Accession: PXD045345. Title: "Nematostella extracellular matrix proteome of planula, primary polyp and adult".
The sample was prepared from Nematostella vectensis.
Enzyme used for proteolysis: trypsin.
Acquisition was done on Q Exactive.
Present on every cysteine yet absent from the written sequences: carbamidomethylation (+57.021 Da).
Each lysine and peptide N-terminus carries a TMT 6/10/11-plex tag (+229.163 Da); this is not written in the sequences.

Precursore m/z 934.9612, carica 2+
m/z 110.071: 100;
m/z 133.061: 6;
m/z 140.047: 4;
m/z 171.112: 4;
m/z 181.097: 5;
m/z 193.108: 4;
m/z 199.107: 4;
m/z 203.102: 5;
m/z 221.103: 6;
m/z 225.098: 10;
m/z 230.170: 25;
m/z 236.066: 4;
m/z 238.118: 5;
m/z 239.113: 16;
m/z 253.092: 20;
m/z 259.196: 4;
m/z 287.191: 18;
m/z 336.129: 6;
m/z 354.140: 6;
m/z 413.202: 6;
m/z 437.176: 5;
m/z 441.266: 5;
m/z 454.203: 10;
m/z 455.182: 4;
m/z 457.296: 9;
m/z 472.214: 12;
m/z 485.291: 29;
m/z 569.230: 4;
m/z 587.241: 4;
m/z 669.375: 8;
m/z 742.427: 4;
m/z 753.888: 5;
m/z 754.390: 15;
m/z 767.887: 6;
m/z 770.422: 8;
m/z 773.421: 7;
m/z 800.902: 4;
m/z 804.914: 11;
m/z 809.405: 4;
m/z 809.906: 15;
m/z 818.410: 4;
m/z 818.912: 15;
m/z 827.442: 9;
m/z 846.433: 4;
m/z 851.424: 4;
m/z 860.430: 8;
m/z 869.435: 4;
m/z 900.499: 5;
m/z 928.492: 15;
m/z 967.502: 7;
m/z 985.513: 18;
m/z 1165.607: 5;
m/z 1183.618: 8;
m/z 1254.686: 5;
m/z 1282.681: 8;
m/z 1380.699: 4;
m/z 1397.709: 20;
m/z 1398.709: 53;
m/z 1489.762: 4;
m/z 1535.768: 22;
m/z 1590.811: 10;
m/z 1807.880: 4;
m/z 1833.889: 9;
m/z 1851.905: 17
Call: GPTPSTGTGPTVDHTTN
Estimated confidence: 99%
Theoretical neutral mass: 1867.9115 Da
Precursor error: -1.9 ppm
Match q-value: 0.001
Protein: MAM and LDL-receptor class A domain-containing protein (NEMVEDRAFT_v1g239043, A7RL31)
Location: 1555-1571
Species: Nematostella vectensis
Precursor neutral mass: 1867.908 Da
What each peak is: 110.071 [immonium H] | 133.061 [y1] | 171.112 [PT-CO internal] | 181.097 [PT-H2O internal] | 199.107 [PT internal] | 203.102 [TT internal] | 221.103 [HT-H2O internal] | 225.098 [DH-CO internal] | 230.170 [intact tag] | 239.113 [HT internal] | 253.092 [DH internal] | 259.196 [a1] | 287.191 [b1] | 336.129 [DHT-H2O internal] | 354.140 [DHT internal] | 413.202 [PTVD internal] | 454.203 [y4-H2O] | 457.296 [a3] | 472.214 [y4] | 485.291 [b3] | 569.230 [y5-H2O] | 587.241 [y5] | 669.375 [b5] | 742.427 [a6] | 767.887 [b14²⁺] | 770.422 [b6] | 809.405 [b15-H2O²⁺] | 818.410 [b15²⁺] | 827.442 [b7] | 900.499 [a8] | 928.492 [b8] | 967.502 [b9-H2O] | 985.513 [b9] | 1165.607 [b11-H2O] | 1183.618 [b11] | 1254.686 [a12] | 1282.681 [b12] | 1397.709 [b13]